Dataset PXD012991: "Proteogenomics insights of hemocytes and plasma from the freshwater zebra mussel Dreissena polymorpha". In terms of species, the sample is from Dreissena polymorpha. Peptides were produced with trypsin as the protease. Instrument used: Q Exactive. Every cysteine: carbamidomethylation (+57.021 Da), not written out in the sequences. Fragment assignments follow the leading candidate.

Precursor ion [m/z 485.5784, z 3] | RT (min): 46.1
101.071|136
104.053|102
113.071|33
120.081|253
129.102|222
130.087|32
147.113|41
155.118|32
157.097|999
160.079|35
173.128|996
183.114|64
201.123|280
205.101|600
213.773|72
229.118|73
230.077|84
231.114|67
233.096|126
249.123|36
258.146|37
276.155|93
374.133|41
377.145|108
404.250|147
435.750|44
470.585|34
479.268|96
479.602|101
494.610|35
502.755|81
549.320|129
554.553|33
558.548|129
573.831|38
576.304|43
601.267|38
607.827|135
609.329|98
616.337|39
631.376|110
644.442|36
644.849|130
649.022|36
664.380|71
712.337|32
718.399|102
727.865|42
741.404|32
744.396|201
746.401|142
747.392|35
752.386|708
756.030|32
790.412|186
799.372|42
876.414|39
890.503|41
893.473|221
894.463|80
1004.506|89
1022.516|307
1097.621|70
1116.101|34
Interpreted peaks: 104.053: imm M; 120.081: imm F; 129.102: y1-H2O; 130.087: y1-NH3; 147.113: y1; 205.101: a2; 233.096: b2; 258.146: y2-H2O; 276.155: y2; 377.145: int(FDN); 404.250: y3; 502.755: y8-H2O^2+; 631.376: y5; 727.865: precursor^2+; 746.401: y6; 893.473: y7; 1004.506: y8-H2O; 1022.516: y8
ID: TMTVEFDNLKEK
Conf.: firm, 99%
Mods: none
Calculated mass: 1453.7123 Da
Mass error: +0.7 ppm
Cleavages seen: 8 of 11
Measured neutral mass: 1453.713 Da
Order not fixed by the main ion series: T1-M2, T3-V4, N8-L9